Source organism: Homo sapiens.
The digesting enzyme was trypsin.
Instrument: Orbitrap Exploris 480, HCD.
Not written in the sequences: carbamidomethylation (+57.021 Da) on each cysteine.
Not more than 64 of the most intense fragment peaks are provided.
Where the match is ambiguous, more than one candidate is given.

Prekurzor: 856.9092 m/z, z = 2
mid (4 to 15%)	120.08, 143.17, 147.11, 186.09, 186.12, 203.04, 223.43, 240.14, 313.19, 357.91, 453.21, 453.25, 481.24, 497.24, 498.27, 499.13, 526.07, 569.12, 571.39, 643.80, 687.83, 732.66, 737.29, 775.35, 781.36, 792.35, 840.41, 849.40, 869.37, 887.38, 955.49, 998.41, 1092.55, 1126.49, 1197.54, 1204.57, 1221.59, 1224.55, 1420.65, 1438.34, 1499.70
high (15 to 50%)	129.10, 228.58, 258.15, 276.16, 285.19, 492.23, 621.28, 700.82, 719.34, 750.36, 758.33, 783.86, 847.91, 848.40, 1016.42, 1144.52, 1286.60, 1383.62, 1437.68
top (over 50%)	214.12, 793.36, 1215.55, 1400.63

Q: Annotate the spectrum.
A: {"129.10": "y1-H2O", "147.11": "y1", "186.09": "internal-NA", "186.12": "a3", "214.12": "b3", "258.15": "y2-H2O", "276.16": "y2", "285.19": "a4", "313.19": "b4", "481.24": "b6-NH3", "492.23": "y4", "498.27": "b6", "621.28": "y5", "643.80": "y11^2", "700.82": "y12^2", "719.34": "b14^2", "750.36": "y13^2", "758.33": "y6", "775.35": "b15-NH3^2", "783.86": "b15^2", "847.91": "parent-H2O^2", "848.40": "parent-NH3^2", "869.37": "y7-H2O", "887.38": "y7", "955.49": "b10", "998.41": "y8-H2O", "1016.42": "y8", "1092.55": "b11", "1144.52": "y9", "1197.54": "y10-H2O", "1204.57": "b12-NH3", "1215.55": "y10", "1221.59": "b12", "1286.60": "y11", "1383.62": "y12-NH3", "1400.63": "y12", "1420.65": "b14-NH3", "1437.68": "b14", "1499.70": "y13"}

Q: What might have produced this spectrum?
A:
- GGVVNAAKEEHETDEK | 99%

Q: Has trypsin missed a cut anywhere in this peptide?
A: Yes: after K8 (1 in all).